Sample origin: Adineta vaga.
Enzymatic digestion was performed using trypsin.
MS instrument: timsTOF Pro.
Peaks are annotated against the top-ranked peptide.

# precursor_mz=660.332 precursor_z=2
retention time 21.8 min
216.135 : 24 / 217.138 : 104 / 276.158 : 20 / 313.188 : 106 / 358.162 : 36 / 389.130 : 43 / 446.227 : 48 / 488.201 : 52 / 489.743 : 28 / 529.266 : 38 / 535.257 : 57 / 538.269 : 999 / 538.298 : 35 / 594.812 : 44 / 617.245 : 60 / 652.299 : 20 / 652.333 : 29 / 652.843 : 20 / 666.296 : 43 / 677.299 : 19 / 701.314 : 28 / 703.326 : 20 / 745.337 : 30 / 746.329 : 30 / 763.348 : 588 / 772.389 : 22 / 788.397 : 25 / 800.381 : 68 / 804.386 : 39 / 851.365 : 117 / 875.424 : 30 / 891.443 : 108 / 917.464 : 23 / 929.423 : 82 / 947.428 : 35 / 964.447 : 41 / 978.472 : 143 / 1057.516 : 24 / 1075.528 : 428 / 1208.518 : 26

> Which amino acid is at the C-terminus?
K = lysine.

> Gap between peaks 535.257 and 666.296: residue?
The two peaks differ by 131.039; this matches methionine (M), residue mass 131.040.

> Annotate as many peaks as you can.
y9++ 538.269
y6 763.348
y9 1075.528
y8 978.472
y7 891.443
int. PSK 313.188
a2 217.138
int. PMC(+57.02)VE 617.245
y4 535.257
int. PMC(+57.02)V 488.201
y7++ 446.227
y10++ 594.812
y5 666.296
int. PMC(+57.02) 389.130
y9-H2O++ 529.266
y6-H2O 745.337
y6-NH3 746.329
int. PSKPMC(+57.02) 701.314
y8++ 489.743
y9-H2O 1057.516
int. SK 216.135
y2 276.158

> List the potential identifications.
MIPSKPMC(+57.02)VEK
Confidence: high